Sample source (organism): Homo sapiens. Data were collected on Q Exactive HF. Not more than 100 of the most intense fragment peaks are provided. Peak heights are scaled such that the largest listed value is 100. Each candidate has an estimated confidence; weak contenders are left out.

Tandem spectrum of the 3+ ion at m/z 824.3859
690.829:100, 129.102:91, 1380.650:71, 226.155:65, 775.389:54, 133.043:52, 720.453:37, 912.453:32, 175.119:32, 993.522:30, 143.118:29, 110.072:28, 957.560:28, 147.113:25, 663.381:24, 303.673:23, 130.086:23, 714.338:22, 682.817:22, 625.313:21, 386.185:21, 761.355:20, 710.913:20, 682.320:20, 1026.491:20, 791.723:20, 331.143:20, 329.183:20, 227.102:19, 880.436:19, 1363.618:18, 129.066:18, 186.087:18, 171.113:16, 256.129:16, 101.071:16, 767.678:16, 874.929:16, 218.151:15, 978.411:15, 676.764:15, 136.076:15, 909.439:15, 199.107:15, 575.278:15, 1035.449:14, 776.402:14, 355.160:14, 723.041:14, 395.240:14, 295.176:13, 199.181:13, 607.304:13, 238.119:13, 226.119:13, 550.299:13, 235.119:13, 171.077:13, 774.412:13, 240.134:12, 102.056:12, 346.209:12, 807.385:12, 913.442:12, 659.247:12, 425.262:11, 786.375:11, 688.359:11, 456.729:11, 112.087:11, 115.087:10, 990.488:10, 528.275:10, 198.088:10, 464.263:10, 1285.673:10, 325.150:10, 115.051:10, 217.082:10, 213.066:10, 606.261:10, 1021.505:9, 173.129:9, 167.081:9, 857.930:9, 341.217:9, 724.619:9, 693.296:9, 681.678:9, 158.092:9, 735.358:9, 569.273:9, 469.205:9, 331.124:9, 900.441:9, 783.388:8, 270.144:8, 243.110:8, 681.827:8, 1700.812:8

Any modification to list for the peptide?
Yes, it is modified: carbamidomethylation on C3 and phosphorylation on S6.

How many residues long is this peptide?
22 residues.

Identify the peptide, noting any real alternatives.
1) GIC(cam)PKS(ph)PSAIPEQNHSLNDQAK: near certain

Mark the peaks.
mz,ion
101.071,immonium Q
102.056,immonium E
110.072,immonium H
129.102,y1-18
130.086,y1-17
133.043,immonium C(cam)
143.118,a2
147.113,y1
171.113,b2
218.151,y2
238.119,internal-PSA-18
256.129,internal-PSA
329.183,y3-17
331.143,b3
346.209,y3
355.160,internal-PEQ
386.185,internal-C(cam)PK
456.729,y8^2+
469.205,internal-PEQN
569.273,y10-17^2+
575.278,y5
606.261,internal-PEQNH
625.313,b6-98
681.827,y12-18^2+
682.320,y12-17^2+
682.817,y12-17^2+ isotope
688.359,y6
690.829,y12^2+
693.296,internal-PEQNHS
714.338,y19^3+
767.678,y20^3+
775.389,y7
776.402,y7 isotope
791.723,precursor-98^3+
874.929,y16^2+
880.436,b9-98
909.439,y17-98^2+
912.453,y8
913.442,y8 isotope
978.411,b9
993.522,b10-98
1026.491,y9
1363.618,y12-17
1380.650,y12